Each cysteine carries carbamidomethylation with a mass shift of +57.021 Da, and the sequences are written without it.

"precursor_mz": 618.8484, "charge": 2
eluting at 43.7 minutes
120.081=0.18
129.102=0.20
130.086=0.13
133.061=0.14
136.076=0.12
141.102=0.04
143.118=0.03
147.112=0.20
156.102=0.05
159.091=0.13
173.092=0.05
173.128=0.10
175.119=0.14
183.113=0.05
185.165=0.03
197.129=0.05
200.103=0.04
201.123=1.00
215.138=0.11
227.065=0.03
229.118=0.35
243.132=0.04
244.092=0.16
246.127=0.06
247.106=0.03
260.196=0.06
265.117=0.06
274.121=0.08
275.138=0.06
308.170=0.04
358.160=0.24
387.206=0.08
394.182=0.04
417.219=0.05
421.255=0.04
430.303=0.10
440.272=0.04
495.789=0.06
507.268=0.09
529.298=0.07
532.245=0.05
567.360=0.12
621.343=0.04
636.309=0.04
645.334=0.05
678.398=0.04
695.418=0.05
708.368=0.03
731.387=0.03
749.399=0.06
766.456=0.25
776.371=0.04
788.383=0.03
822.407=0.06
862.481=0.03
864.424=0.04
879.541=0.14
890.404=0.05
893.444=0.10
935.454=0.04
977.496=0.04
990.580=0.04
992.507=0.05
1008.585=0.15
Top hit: DIEIAQHGIIK
Match probability: 0.99
Mods: none | Molecular formula: C55H93N15O17 | Precursor mass error: -4.2 ppm | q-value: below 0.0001 | Source protein: ATPase MORC2B (Morc2b, Q8C5W4) | Species: Mus musculus | Precursor neutral mass: 1235.682 Da | Order taken from the database: D1-I2
Annotated peaks:
  147.112 y1
  260.196 y2
  430.303 y4
  567.360 y5
  695.418 y6
  766.456 y7
  879.541 y8
  440.272 y8^2
  1008.585 y9
  229.118 b2
  358.160 b3
  864.424 b8
  977.496 b9
  129.102 y1-18
  130.086 y1-17
  678.398 y6-17
  990.580 y9-18
  495.789 y9-18^2
  201.123 a2
  200.103 internal AQ
  215.138 internal IE-28
  243.132 internal IE
  308.170 internal HGI
  394.182 internal AQHG
  421.255 internal HGII

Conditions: This sample is of Mus musculus origin. Conditions of this sample: material: male germ cells; time: round spermatids; fraction: fraction 1. Proteins were cut into peptides with trypsin. Run on Q Exactive HF, fragmented with HCD.